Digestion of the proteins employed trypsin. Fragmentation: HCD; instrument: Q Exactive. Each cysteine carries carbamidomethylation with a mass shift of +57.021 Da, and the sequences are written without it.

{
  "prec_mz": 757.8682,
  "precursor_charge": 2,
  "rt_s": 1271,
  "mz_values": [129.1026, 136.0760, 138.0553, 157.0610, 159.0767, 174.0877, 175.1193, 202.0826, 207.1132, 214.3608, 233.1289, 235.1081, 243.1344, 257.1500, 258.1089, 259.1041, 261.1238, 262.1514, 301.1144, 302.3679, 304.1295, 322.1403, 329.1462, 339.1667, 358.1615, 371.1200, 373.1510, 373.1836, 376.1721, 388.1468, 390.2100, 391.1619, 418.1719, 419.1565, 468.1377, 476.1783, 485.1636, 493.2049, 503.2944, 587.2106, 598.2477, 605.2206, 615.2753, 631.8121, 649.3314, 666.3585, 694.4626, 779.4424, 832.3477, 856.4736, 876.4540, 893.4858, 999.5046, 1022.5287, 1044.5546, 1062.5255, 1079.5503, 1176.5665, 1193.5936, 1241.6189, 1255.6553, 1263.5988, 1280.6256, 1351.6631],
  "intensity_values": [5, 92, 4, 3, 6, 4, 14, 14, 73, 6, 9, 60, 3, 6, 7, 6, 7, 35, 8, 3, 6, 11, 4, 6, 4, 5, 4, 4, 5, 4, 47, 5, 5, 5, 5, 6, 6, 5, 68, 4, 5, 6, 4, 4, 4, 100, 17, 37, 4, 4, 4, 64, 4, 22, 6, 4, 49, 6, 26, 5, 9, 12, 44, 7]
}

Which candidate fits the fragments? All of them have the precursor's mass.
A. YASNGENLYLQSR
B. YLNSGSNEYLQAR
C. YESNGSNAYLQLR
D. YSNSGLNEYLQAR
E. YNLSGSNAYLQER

Pick A, YASNGENLYLQSR.

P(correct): 99%
Fragment annotation: Imm-Y = 136.0760, internal-AS = 159.0767, internal-SN-CO = 174.0877, y1 = 175.1193, internal-SN = 202.0826, a2 = 207.1132, b2 = 235.1081, internal-SNG = 259.1041, y2 = 262.1514, internal-NGE = 301.1144, b3-H2O = 304.1295, b3 = 322.1403, y3-NH3 = 373.1836, internal-SNGE = 388.1468, y3 = 390.2100, b4-H2O = 418.1719, b4-NH3 = 419.1565, b5-NH3 = 476.1783, b5 = 493.2049, y4 = 503.2944, b6-NH3 = 605.2206, y11-H2O++ = 631.8121, y5-NH3 = 649.3314, y5 = 666.3585, y6 = 779.4424, b8-NH3 = 832.3477, y7-NH3 = 876.4540, y7 = 893.4858, y8 = 1022.5287, y9-NH3 = 1062.5255, y9 = 1079.5503, y10-NH3 = 1176.5665, y10 = 1193.5936, y11-NH3 = 1263.5988, y11 = 1280.6256, y12 = 1351.6631